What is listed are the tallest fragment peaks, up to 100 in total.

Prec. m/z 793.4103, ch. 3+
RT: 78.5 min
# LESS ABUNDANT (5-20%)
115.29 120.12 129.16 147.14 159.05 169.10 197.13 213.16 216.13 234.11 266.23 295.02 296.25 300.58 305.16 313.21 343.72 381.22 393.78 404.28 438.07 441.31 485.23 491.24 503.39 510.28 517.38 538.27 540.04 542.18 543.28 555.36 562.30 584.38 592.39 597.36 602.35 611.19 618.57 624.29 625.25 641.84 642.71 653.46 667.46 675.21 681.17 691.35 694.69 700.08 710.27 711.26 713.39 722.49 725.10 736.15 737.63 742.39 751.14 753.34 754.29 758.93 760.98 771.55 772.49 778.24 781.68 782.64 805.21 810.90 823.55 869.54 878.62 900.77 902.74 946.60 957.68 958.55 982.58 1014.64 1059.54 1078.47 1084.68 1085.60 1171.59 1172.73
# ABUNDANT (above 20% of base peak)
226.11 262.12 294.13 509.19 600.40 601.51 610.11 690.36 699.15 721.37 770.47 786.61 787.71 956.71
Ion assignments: 147.14: y1 +K, 305.16: y3 +AS, 404.28: y4 +V, 503.39: y5 +V, 600.40: y6 +P, 786.61: y7 +W, 393.78: y7(2+), 956.71: y9 +GL, 1084.68: y10 +Q, 1171.59: y11 +S, 699.15: y13(2+) +PQ, 805.21: y15(2+) +PD, 1059.54: y20(2+), 262.12: b2 +FN, 555.36: b5 +PPV, 770.47: b7 +SQ, 982.58: b9 +PD, 129.16: y1-H2O, 216.13: y2-H2O, 538.27: b5-NH3, 624.29: b6-H2O, 625.25: b6-NH3, 753.34: b7-NH3, 234.11: y2 or a2, 120.12: immonium F, 159.05: immonium W, 601.51: y6 13C, 754.29: b7-NH3 13C, 771.55: b7 13C, 957.68: y9 13C
Peptide candidates:
  FNPPVSQPDPQSQGLWPVVASK (prob. 0.99)
Modifications: none | Calculated monoisotopic mass: 2377.2066 Da | Mass error: +1.0 ppm | Matched intensity: 46% | Cleavages seen: 13 of 21 | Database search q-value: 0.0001 | Protein match: Uncharacterized protein (BK022_23385, A0A1S1P0S4) | Location: 34-55 | Protein's organism: Methylorubrum extorquens

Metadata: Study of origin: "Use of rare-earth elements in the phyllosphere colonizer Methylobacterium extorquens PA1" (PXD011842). The sample derives from Methylorubrum extorquens PA1. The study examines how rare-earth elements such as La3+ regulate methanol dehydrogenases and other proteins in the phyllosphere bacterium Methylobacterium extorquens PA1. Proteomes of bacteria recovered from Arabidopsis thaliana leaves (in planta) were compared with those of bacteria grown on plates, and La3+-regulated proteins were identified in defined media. Sample details: strain: PA1; material: bacterial cells; setting: in planta (Arabidopsis thaliana phyllosphere). Digest: trypsin. The fragmentation method was HCD, and the measurements were made on Orbitrap Fusion. Fragment m/z values are accurate only to about 0.5.